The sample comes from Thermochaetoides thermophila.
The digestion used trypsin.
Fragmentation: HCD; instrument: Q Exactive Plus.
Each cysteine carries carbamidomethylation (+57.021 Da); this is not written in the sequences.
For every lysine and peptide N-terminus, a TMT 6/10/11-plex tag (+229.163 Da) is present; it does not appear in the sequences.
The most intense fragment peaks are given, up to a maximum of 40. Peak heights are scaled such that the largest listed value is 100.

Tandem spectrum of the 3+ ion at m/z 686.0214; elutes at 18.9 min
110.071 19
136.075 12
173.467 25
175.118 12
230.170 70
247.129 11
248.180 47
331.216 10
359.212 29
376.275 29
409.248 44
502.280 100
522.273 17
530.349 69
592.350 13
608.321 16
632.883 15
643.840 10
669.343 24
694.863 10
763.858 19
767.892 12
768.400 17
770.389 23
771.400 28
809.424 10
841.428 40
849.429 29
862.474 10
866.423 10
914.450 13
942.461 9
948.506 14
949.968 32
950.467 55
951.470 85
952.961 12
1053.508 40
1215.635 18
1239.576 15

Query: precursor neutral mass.
Subtract 1.00728 from the m/z and multiply the result by 3: 2055.042 Da.

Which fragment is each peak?
376.275 (y1+ +K); 530.349 (y3+ +PG); 409.248 (y5++ +MR); 502.280 (y7++ +GE); 1215.635 (y9+ +PD); 608.321 (y9++); 643.840 (y10++ +A); 767.892 (y12++ +FT); 849.429 (y13++ +Y); 359.212 (b1+ +E); 522.273 (b2+ +Y); 669.343 (b3+ +F); 770.389 (b4+ +T); 841.428 (b5+ +A); 1053.508 (b7+ +PD); 1239.576 (b9+ +GE); 763.858 (b11++ +MR); 331.216 (a1+); 136.075 (imm Y); 230.170 (intact tag); 768.400 (y12++ isotope)

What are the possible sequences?
EYFTAPDGEMRPGK
Probability correct: 99%

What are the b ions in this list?
b1, b2, b3, b4, b5, b7, b9 and b11.

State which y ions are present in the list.
y1, y3, y5, y7, y9, y10, y12 and y13.